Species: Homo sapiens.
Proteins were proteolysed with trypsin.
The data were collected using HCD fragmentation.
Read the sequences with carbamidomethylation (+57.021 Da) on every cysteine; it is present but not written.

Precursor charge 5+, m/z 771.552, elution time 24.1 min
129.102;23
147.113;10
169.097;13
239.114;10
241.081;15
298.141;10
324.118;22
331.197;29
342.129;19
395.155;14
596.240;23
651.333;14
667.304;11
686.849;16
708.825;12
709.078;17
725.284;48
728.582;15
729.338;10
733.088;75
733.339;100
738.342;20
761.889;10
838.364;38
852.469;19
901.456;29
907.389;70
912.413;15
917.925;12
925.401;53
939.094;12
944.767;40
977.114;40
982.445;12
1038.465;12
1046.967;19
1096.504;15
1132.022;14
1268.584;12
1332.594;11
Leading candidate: [Carbamyl]-EQSHAEISPPAESGQAVEECKEEGEEKQEKEPSK
Estimated probability: 90%
Chemical formula: C157H249N45O66S; Calculated mass: 3852.7232 Da; Source protein: A-kinase anchor protein 12 (AKAP12, Q02952); Residues: 246-279; Taxon: Homo sapiens; Precursor neutral mass: 3852.724 Da
Assigned peaks: y1-H2O (129.102) | y1 (147.113) | internal PA (169.097) | internal PAE (298.141) | y3 (331.197) | b5 (596.240) | b6 (725.284) | b7 (838.364) | b8-H2O (907.389) | y24(3+) (912.413) | y15(2+) (917.925) | b8 (925.401) | y25(3+) (944.767) | y26(3+) (977.114) | y16(2+) (982.445) | y17-NH3(2+) (1038.465) | y17(2+) (1046.967) | y18(2+) (1096.504) | y19(2+) (1132.022) | y23(2+) (1332.594)